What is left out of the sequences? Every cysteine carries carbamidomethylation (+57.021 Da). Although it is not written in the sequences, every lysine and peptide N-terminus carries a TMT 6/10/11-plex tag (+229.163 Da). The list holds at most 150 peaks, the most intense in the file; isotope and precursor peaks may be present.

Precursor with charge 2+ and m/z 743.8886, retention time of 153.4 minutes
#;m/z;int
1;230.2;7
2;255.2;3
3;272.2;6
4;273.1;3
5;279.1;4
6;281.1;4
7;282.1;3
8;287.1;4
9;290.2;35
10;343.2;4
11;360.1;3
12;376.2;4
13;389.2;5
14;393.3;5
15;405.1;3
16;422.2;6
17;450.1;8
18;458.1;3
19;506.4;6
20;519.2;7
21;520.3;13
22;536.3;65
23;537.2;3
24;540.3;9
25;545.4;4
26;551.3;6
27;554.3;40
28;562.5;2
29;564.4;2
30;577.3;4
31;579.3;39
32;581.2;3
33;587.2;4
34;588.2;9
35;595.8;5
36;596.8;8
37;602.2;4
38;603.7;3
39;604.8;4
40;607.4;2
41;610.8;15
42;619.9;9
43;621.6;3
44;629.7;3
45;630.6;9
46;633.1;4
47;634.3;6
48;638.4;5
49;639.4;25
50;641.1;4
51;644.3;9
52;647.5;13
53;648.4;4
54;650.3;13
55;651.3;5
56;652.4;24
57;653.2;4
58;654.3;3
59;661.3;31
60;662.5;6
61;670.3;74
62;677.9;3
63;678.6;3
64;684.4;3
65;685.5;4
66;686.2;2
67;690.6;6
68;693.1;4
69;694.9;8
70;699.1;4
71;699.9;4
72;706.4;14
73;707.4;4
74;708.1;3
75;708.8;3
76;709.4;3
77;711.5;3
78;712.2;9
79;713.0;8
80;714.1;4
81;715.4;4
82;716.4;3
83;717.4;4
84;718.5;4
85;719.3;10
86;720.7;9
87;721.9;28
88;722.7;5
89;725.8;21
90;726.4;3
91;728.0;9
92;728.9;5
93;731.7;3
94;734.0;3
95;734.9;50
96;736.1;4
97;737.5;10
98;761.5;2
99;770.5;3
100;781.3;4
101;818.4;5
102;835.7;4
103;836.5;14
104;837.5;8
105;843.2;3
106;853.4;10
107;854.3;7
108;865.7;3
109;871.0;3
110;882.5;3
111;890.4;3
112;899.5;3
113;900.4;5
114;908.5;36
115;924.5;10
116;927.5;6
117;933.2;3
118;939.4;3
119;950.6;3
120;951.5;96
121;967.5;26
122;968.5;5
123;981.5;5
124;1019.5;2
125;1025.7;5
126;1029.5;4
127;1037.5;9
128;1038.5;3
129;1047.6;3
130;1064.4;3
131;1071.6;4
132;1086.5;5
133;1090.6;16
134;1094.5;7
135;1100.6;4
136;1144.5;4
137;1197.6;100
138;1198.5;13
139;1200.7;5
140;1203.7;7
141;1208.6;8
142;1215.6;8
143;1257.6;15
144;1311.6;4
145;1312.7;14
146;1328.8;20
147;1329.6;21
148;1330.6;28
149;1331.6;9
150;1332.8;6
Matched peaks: 536.3 y4, 908.5 y8, 1037.5 y9 +E, 1200.7 y10 +Y, 450.1 b2 +GY, 579.3 b3 +E, 650.3 b4 +A, 737.5 b5 +S, 836.5 b6 +V, 951.5 b7 +D, 554.3 b8^2+ +R, 610.8 b9^2+ +L, 661.3 b10^2+ +T, 1019.5 y9-H2O, 719.3 b5-H2O, 818.4 b6-H2O, 1090.6 b8-NH3, 1203.7 b9-NH3, 422.2 a2, 551.3 a3, 734.9 p-H2O^2+, 537.2 y4 iso1, 1038.5 y9 iso1
Shortlist: {"GYEASVDRLTF": "99%"}
Molecular formula: C64[13C]4H104N15[15N]O21 | Share of listed intensity explained: 33% | Bonds covered: 10 of 10 | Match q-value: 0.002 | Source protein: Protein-glutamine gamma-glutamyltransferase 2 (Tgm2, Q9WVJ6) | Protein's organism: Rattus norvegicus | Precursor neutral mass: 1485.763 Da | Order not fixed by the main ion series: none

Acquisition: Derived from Rattus norvegicus. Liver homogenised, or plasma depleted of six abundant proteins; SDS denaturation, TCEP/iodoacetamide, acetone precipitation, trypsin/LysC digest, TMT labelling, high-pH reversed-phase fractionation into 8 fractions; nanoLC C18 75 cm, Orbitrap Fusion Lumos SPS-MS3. The sample: strain: Han Wistar (RjHan:WI); time: 12 weeks on diet; diet: CDAA and CSAA animals mixed in one TMT plex. enzyme=trypsin. Precursors were fragmented using CID; instrument: Orbitrap Fusion Lumos. Fragments were measured at unit resolution, so match them within 0.5 m/z.